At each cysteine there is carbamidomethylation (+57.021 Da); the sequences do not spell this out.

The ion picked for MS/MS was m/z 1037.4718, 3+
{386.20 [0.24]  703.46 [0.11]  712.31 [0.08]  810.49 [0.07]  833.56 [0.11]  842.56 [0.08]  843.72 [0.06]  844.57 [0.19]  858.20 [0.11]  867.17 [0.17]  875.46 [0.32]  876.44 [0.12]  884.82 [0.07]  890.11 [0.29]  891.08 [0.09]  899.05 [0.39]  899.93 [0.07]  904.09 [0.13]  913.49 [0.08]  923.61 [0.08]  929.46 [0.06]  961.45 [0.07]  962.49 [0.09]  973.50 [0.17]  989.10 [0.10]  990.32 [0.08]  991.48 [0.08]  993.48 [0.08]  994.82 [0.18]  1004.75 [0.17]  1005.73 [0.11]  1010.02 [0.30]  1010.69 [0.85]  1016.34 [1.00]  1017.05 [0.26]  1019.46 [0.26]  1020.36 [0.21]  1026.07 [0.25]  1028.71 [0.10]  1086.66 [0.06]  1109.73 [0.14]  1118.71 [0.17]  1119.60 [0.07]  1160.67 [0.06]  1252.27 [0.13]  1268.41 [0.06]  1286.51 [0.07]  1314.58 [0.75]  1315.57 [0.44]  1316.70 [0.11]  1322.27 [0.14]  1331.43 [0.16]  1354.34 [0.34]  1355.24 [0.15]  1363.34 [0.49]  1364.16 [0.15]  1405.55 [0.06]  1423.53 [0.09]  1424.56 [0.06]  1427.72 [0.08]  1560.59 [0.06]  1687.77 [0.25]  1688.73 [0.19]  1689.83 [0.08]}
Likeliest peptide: EVNHQNM[Oxidation]GM[Oxidation]NVHPYIPQVDSWTDPNR
ID confidence: 90%
Modified residues: oxidation on M7 and oxidation on M9
Monoisotopic mass: 3109.3771 Da
Precursor error: +5.3 ppm
Intensity explained: 51%
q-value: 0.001
Measured neutral mass: 3109.394 Da
Order not shown by the fragments: H4-Q5, N6-M9, P13-Y14, P16-D19, S20-D23, P24-R26
Matched peaks:
{386.20 [0.24](y3)  703.46 [0.11](unassigned)  712.31 [0.08](b12²⁺)  810.49 [0.07](unassigned)  833.56 [0.11](b14-H2O²⁺)  842.56 [0.08](b14²⁺)  843.72 [0.06](unassigned)  844.57 [0.19](y14²⁺)  858.20 [0.11](unassigned)  867.17 [0.17](unassigned)  875.46 [0.32](y7)  876.44 [0.12](y7 13C)  884.82 [0.07](unassigned)  890.11 [0.29](b15-H2O²⁺)  891.08 [0.09](unassigned)  899.05 [0.39](b15²⁺)  899.93 [0.07](unassigned)  904.09 [0.13](y15-H2O²⁺)  913.49 [0.08](unassigned)  923.61 [0.08](y23³⁺)  929.46 [0.06](unassigned)  961.45 [0.07](y24³⁺)  962.49 [0.09](y16²⁺)  973.50 [0.17](unassigned)  989.10 [0.10](unassigned)  990.32 [0.08](unassigned)  991.48 [0.08](unassigned)  993.48 [0.08](unassigned)  994.82 [0.18](y25³⁺)  1004.75 [0.17](unassigned)  1005.73 [0.11](unassigned)  1010.02 [0.30](unassigned)  1010.69 [0.85](unassigned)  1016.34 [1.00](unassigned)  1017.05 [0.26](unassigned)  1019.46 [0.26](y17²⁺)  1020.36 [0.21](unassigned)  1026.07 [0.25](unassigned)  1028.71 [0.10](unassigned)  1086.66 [0.06](unassigned)  1109.73 [0.14](b19-H2O²⁺)  1118.71 [0.17](b19²⁺)  1119.60 [0.07](unassigned)  1160.67 [0.06](unassigned)  1252.27 [0.13](y21²⁺)  1268.41 [0.06](b11-H2O)  1286.51 [0.07](b11)  1314.58 [0.75](y11)  1315.57 [0.44](y11 13C)  1316.70 [0.11](unassigned)  1322.27 [0.14](unassigned)  1331.43 [0.16](unassigned)  1354.34 [0.34](b23-H2O²⁺)  1355.24 [0.15](unassigned)  1363.34 [0.49](b23²⁺)  1364.16 [0.15](unassigned)  1405.55 [0.06](b12-H2O)  1423.53 [0.09](b12)  1424.56 [0.06](b12 13C)  1427.72 [0.08](y12)  1560.59 [0.06](unassigned)  1687.77 [0.25](y14)  1688.73 [0.19](y14 13C)  1689.83 [0.08](unassigned)}

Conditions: Experimental condition: run type: standard; material: synthetic tryptic peptide pool. Spectra from Orbitrap Fusion ETD, fragmentation method CID. Fragment m/z values are accurate only to about 0.5. Material: synthetic peptides.